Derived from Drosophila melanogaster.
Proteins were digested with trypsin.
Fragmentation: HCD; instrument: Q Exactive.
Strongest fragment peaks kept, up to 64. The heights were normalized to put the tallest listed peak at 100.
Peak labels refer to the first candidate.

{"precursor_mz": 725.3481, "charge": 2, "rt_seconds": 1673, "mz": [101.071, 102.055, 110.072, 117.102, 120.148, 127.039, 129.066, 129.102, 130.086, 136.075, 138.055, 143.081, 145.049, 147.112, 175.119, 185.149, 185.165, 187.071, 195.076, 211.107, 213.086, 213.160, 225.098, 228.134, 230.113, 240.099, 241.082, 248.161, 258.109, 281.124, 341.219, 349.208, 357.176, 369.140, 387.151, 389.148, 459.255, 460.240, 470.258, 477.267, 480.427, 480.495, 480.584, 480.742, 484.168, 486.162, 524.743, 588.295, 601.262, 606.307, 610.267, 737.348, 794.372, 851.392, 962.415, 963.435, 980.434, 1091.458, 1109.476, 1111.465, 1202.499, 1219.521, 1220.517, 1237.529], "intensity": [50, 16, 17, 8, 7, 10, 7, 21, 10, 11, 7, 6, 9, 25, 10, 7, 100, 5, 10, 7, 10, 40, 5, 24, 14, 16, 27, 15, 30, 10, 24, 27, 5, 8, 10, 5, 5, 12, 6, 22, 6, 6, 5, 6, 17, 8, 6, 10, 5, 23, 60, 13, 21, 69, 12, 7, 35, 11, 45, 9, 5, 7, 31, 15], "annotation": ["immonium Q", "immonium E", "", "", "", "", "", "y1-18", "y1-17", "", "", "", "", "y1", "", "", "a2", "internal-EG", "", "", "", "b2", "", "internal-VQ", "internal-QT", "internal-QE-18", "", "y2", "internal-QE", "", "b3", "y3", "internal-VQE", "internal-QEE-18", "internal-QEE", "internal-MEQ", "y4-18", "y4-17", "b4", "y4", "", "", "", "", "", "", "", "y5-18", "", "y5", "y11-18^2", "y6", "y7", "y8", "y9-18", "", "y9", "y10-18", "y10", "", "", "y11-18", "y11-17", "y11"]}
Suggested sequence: IVQEEGGMEQTTK
Reliability: 0.99
Mods: none; Theoretical neutral mass: 1448.6817 Da; Precursor error: -0.0 ppm; Share of listed intensity explained: 77%; Bonds covered: 11 of 12; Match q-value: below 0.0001; Neutral mass: 1448.682 Da; Order taken from the database: I1-V2